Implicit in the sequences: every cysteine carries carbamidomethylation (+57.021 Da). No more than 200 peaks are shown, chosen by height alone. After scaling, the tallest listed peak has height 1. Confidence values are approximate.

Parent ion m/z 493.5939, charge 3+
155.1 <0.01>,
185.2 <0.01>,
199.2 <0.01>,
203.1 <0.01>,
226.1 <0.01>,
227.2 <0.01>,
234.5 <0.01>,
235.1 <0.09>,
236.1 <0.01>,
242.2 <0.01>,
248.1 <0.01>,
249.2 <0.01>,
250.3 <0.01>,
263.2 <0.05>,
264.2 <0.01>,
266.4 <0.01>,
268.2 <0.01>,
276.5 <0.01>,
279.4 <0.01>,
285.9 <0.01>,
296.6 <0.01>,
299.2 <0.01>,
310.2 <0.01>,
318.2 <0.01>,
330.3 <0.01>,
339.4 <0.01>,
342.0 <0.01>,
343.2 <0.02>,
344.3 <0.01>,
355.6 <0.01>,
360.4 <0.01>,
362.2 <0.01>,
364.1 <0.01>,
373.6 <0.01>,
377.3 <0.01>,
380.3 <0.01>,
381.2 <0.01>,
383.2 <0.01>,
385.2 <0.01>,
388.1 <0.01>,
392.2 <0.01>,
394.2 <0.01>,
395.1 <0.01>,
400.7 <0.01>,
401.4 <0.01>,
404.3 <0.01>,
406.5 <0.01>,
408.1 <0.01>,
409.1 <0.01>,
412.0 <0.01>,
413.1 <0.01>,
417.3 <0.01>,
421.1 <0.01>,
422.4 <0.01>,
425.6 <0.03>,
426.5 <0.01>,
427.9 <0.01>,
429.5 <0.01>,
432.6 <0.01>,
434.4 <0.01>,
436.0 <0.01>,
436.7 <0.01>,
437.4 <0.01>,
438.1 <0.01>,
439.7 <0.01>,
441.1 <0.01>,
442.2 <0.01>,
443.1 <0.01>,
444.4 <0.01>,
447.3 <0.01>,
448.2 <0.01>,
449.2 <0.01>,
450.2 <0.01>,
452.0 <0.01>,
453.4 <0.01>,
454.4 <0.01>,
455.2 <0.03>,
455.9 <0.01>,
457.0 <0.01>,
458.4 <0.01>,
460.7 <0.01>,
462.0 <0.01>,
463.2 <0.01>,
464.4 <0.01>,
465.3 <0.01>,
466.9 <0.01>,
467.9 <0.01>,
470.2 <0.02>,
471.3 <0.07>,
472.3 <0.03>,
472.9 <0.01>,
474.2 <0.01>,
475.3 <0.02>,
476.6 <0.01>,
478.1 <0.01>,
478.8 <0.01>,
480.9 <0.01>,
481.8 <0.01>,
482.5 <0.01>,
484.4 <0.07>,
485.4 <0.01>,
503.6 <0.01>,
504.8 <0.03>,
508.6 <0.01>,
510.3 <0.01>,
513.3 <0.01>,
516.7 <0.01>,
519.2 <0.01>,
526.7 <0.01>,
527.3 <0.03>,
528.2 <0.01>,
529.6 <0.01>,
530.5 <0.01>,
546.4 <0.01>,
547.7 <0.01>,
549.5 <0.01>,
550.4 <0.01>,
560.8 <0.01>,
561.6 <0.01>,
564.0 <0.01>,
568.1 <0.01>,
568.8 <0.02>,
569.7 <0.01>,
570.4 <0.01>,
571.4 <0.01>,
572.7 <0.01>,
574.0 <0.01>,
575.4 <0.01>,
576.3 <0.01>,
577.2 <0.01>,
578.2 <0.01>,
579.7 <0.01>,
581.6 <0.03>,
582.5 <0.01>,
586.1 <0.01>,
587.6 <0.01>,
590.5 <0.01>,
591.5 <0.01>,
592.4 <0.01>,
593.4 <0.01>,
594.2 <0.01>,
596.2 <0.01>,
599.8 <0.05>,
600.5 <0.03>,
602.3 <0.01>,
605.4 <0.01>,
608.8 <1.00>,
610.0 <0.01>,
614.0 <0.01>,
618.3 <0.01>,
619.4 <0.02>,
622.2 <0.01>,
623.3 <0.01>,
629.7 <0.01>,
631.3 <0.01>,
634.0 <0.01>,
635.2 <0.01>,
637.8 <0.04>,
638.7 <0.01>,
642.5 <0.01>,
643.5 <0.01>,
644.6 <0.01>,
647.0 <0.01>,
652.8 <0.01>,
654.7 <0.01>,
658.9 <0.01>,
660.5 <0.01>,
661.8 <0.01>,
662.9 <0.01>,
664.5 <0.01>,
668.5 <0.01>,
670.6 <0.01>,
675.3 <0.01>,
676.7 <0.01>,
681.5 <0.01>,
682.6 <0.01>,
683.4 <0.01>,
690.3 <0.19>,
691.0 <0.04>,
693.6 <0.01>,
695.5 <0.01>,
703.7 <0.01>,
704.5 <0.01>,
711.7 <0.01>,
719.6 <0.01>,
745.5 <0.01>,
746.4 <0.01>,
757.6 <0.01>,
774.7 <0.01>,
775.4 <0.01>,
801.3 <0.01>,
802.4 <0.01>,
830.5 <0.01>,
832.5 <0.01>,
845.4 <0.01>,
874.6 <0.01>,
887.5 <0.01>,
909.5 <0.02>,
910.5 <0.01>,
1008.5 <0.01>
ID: VYYR[Label:13C(6)15N(4)]PGYVQTGR[Label:13C(6)15N(4)]
Assignment confidence: 0.99
Next best: nothing close
Mods: a heavy SILAC label on R4 and a heavy SILAC label on R12; Molecular formula: C55[13C]12H99N11[15N]8O18; Calculated monoisotopic mass: 1477.7581 Da; Precursor mass error: +1.2 ppm; Matched intensity: 61%; Backbone bonds with an ion: 5 of 11; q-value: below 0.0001; From protein: Peptidase M20 dimerisation domain-containing protein (NWMN_0047, A0A0H3K5J0); Protein's organism: Staphylococcus aureus; Stretches of unproven order: R4-Y7, Q9-R12
Fragment matches:
* 235.1 = a2
* 263.2 = b2
* 455.2 = b7^2
* 471.3 = y4
* 504.8 = b8^2
* 527.3 = y9^2
* 599.8 = y10-H2O^2
* 608.8 = y10^2
* 690.3 = y11^2
* 909.5 = b7
* 910.5 = b7 iso1

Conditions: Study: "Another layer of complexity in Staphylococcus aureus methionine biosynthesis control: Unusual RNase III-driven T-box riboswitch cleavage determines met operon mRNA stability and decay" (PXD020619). The biological source of the sample is Staphylococcus aureus subsp. aureus str. Newman. Proteolysis: trypsin. Tandem mass spectra were obtained by CID. Expect fragment mass errors of up to 0.5 m/z.